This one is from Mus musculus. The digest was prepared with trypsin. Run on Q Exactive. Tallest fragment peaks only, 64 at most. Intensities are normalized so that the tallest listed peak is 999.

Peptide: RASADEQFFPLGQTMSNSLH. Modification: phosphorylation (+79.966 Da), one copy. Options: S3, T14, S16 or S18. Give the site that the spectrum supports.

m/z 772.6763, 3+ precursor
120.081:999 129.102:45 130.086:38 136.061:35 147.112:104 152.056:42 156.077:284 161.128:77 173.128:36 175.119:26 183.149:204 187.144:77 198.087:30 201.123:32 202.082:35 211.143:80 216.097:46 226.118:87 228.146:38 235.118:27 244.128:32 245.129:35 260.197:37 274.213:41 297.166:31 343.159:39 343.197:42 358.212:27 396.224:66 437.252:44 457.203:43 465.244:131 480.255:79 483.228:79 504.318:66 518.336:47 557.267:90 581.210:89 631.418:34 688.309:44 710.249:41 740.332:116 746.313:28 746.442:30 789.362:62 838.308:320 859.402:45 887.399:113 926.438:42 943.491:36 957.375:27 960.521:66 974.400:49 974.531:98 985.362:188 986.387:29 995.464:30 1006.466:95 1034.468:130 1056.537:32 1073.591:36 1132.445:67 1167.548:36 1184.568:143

The residue carrying it is S3: RAS[Phospho]ADEQFFPLGQTMSNSLH. Ion(s) b5 at 581.210, b7 at 838.308 and y11 at 1184.568: match for S3, no match for T14. There is a fit between y5 at 557.267, b7 at 838.308 and y11 at 1184.568 and S3, and none between y5 at 557.267, b7 at 838.308 and y11 at 1184.568 and S16. Modification at S3 explains y5 at 557.267, b7 at 838.308 and y11 at 1184.568; modification at S18 does not.

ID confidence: 99%
Peak assignments:
  156.077 y1
  557.267 y5
  688.309 y6
  789.362 y7
  1184.568 y11
  228.146 b2
  581.210 b5
  710.249 b6
  838.308 b7
  1132.445 b9
  1167.548 y11-NH3
  859.402 y15-H2O^2
  297.166 b3-H3PO4
  483.228 b5-H3PO4
  740.332 b7-H3PO4
  887.399 b8-H3PO4
  1034.468 b9-H3PO4
  173.128 SL-CO internal
  183.149 PL-CO internal
  201.123 SL internal
  202.082 SN internal
  211.143 PL internal
  245.129 FP internal
  358.212 FPL internal
  396.224 PLGQ internal
  120.081 immonium F